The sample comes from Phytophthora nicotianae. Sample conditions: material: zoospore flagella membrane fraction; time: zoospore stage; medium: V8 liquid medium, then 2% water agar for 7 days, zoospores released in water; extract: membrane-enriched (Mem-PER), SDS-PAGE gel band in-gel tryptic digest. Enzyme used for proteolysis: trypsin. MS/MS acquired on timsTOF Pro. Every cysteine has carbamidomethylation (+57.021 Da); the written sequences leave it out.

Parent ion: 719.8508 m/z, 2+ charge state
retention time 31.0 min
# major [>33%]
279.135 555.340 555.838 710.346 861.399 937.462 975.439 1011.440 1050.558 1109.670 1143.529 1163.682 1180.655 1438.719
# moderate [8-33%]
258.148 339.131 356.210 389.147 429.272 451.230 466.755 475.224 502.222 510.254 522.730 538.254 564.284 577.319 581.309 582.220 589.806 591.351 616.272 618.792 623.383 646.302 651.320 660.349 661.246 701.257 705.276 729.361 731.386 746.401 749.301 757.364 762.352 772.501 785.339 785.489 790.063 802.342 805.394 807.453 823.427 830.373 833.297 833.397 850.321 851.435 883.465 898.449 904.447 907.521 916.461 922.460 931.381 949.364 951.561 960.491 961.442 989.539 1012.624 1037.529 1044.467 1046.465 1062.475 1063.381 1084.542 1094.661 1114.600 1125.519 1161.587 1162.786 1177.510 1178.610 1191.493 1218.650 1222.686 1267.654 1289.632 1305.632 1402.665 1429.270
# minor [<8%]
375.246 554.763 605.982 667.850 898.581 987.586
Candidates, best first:
- MEQLNLTAFEDK: near certain, 99%
Mods: none
Error: +4.2 ppm
Bonds covered: 6 of 11
Residues the ladder does not order: M1-E2, T7-A8, F9-K12
Matched peaks: y4 538.254, y6 710.346, y7 823.427, y8 937.462, y9 1050.558, y10 1178.610, y10++ 589.806, b3 389.147, b5 616.272, b6 729.361, y7-H2O 805.394, y10-NH3 1161.587, y11-H2O 1289.632